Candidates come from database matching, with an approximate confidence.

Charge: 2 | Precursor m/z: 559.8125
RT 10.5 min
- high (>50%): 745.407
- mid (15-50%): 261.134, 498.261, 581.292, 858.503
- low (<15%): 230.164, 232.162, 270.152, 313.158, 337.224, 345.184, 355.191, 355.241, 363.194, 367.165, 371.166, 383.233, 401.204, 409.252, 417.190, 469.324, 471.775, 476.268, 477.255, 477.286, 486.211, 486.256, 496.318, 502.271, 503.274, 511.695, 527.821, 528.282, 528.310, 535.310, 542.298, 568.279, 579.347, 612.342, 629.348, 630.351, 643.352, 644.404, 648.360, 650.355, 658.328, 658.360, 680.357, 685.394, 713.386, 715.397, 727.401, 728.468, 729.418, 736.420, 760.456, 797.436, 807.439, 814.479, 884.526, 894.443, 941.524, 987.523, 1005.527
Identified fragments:
y3 363.194
y4 476.268
y6 648.360
y7 745.407
y8 858.503
y9 1005.527
y9^2 503.274
b6 643.352
y3-H2O 345.184
y6-H2O 630.351
y7-H2O 727.401
y9-H2O 987.523
internal LPTA 383.233
internal TAID 401.204
internal PTAID 498.261
Proposed peptide: IM[Oxidation]LPTAIDTK
Estimated probability: 99%
Modifications: oxidation on M2
Elemental formula: C49H87N11O16S
Precursor mass error: +4.6 ppm
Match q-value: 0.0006
Organism: Plasmodium berghei
Precursor neutral mass: 1117.610 Da

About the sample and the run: Digestion was done with trypsin.